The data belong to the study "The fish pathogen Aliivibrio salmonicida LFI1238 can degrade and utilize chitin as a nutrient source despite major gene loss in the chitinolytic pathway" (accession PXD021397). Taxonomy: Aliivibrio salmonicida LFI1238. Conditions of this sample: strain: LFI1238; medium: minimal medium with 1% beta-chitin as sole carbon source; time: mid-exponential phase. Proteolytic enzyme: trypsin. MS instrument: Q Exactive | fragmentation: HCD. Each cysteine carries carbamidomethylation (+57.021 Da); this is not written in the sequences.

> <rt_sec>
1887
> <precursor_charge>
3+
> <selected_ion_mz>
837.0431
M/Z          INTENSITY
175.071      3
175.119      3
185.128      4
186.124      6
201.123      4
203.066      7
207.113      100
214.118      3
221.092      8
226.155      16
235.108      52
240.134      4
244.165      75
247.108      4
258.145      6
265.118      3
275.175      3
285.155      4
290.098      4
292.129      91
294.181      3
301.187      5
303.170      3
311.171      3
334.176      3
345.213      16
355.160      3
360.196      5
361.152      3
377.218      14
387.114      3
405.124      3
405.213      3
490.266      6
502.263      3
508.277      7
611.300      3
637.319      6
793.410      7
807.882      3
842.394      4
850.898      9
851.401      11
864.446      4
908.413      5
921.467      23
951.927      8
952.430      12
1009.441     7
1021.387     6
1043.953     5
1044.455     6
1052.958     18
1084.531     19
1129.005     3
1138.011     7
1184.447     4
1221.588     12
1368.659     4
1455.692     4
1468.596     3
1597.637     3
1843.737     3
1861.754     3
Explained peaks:
175.071,int SD-CO
201.123,int LS
203.066,int SD
207.113,a2
221.092,int YG
226.155,y2-H2O
235.108,b2
240.134,int GLS-H2O
244.165,y2
247.108,int YT-H2O
258.145,int GLS
265.118,int YT
285.155,int GAGV
290.098,int SDS
292.129,b3
334.176,int YGL
345.213,y3
377.218,a4
405.124,int SDSD
405.213,b4
490.266,y4-H2O
508.277,y4
611.300,y11²⁺
637.319,y5
793.410,y7
842.394,y16-NH3²⁺
850.898,y16²⁺
851.401,y16²⁺ M+1
864.446,y8
908.413,y17²⁺
921.467,y9
951.927,y18²⁺
952.430,y18²⁺ M+1
1009.441,y19²⁺
1043.953,y20-H2O²⁺
1044.455,y20-H2O²⁺ M+1
1052.958,y20²⁺
1084.531,y10
1129.005,y22-H2O²⁺
1138.011,y22²⁺
1221.588,y11
1368.659,y12
1455.692,y13
ID: AYGLSDSDSGTSFHYGAGVEYTPK (99%)
Modified residues: none
Chemical formula: C111H157N27O40
Calculated mass: 2508.1081 Da
Intensity explained: 89%
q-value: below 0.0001
Source protein: Outer membrane protein A (VSAL_I1223, B6EJP3)
Position in protein: 129-152
Taxon: Aliivibrio salmonicida
Order not shown by the fragments: A1-Y2, S9-T11, G18-V19, P23-K24